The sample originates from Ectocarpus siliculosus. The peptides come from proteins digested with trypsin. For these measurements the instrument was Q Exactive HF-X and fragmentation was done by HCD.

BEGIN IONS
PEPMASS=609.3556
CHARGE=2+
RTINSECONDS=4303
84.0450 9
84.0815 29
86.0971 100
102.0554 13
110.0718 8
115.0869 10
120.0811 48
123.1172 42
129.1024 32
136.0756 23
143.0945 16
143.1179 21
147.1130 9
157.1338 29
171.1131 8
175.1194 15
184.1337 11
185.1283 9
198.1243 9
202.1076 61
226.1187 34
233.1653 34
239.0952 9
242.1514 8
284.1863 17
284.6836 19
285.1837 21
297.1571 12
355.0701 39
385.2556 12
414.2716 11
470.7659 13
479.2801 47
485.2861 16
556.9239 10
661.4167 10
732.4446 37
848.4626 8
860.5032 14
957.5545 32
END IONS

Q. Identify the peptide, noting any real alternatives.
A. FIPQAYLPLR, probability 99%

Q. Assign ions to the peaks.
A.
immonium L/I 86.10
immonium F 120.08
y_8²⁺ 479.28
y_6 732.44
a_2 233.17
internal PQ 226.12
y_8 957.55
immonium Y 136.08
y_1 175.12
y_7 860.50
y_8-NH3²⁺ 470.77
y_3 385.26
internal PQA 297.16
immonium Q-NH3 84.05
internal PQ-CO 198.12

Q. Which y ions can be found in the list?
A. y1, y3, y6, y7 and y8.

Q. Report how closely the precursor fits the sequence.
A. That is an error of -0.1 ppm, since the calculated m/z is 609.3557.

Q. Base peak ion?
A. At m/z 86.0971 the ion is immonium L/I, which denotes the immonium ion of leucine or isoleucine.